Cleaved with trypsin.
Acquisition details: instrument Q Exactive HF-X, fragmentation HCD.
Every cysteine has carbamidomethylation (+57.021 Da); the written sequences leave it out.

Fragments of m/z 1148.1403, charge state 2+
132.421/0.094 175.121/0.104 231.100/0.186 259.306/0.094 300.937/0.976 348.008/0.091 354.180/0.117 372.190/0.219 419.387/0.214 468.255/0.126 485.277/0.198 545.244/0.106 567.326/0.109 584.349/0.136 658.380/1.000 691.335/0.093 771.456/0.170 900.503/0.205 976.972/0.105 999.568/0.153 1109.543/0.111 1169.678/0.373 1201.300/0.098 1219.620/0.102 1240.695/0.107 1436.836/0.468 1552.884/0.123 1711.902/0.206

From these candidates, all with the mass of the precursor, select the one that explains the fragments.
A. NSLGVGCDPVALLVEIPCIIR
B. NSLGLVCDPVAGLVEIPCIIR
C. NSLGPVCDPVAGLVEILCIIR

Answer: B (NSLGLVCDPVAGLVEIPCIIR). Matches (b and y ions) = 6 for A, 12 for B and 2 for C.

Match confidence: 90%
Peak assignments: 658.380 (y5+); 1436.836 (y13+); 1169.678 (y10+); 372.190 (b4+); 1711.902 (y15+); 900.503 (y7+); 485.277 (b5+); 771.456 (y6+); 999.568 (y8+); 584.349 (b6+); 468.255 (b5-NH3+); 354.180 (b4-H2O+); 1109.543 (b11-NH3+); 567.326 (b6-NH3+); 1240.695 (y11+); 175.121 (y1+)